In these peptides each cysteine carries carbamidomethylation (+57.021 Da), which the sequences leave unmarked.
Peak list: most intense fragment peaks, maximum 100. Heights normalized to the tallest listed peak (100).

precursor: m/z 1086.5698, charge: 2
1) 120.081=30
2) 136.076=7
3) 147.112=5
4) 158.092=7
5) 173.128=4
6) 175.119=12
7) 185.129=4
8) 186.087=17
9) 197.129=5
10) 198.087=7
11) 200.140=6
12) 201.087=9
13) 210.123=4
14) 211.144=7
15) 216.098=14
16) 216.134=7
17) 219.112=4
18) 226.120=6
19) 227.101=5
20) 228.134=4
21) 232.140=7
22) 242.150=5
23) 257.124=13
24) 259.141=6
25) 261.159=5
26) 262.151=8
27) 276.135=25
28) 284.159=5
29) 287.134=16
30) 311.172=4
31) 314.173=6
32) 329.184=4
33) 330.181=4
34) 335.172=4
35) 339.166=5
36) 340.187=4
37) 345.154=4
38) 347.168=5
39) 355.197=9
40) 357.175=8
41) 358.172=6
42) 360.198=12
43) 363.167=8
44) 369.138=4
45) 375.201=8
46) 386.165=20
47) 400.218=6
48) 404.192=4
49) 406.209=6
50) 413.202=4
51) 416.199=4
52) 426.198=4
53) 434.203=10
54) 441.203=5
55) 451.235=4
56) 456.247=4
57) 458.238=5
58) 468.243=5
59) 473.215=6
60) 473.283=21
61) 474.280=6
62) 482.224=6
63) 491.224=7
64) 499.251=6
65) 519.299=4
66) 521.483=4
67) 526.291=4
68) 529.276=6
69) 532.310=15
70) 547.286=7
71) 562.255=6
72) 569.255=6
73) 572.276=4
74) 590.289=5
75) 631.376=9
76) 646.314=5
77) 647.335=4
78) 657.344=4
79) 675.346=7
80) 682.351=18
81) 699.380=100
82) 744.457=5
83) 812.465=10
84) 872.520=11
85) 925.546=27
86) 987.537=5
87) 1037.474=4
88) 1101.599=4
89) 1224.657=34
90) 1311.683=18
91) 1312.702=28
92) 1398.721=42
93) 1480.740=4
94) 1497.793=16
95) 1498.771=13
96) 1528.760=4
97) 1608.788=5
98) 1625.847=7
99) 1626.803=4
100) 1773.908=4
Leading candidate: IASGAFQVSSPSDLIPELQGR, probability 99%
Modified residues: none
Chemical formula: C95H154N26O32
Precursor mass error: +1.3 ppm
Bond coverage: 15 of 20
Source protein: ATP-dependent protease ATPase subunit HslU (hslU, B4F171)
Protein positions: 308-328
Protein's organism: Proteus mirabilis
Measured neutral mass: 2171.125 Da
Order not shown by the fragments: I1-A2, S3-G4, P11-D13, P16-E17
Fragment assignments:
699.380 y6
1398.721 y13
1224.657 y11
120.081 immonium F
925.546 y8
276.135 int FQ
473.283 y4
1311.683 y12
682.351 y6-NH3
186.087 int QG
287.134 int ASGA
1497.793 y14
216.098 int ASG
175.119 y1
360.198 y3
812.465 y7
363.167 int SGAF
375.201 int FQV
158.092 y1-NH3
1625.847 y15
675.346 b7
547.286 b6
198.087 int ASG-H2O
232.140 y2
211.144 int IP
400.218 b5
529.276 b6-H2O
200.140 int QV-CO
227.101 int PE
242.150 int LQ
347.168 int AFQ
468.243 int PELQ
329.184 b4
404.192 int GAFQ
413.202 int PSDL
340.187 int IPE
311.172 b4-H2O
228.134 int QV
185.129 b2
219.112 int AF

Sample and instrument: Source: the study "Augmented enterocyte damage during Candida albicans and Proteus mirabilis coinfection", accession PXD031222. Organisms in this study: Candida albicans and Proteus mirabilis HI4320. Sample conditions: strain: HI4320; medium: KBM cell culture medium; treatment: none (unconditioned medium); time: 5 h. Enzyme used for proteolysis: trypsin. The spectra were recorded on Q Exactive HF.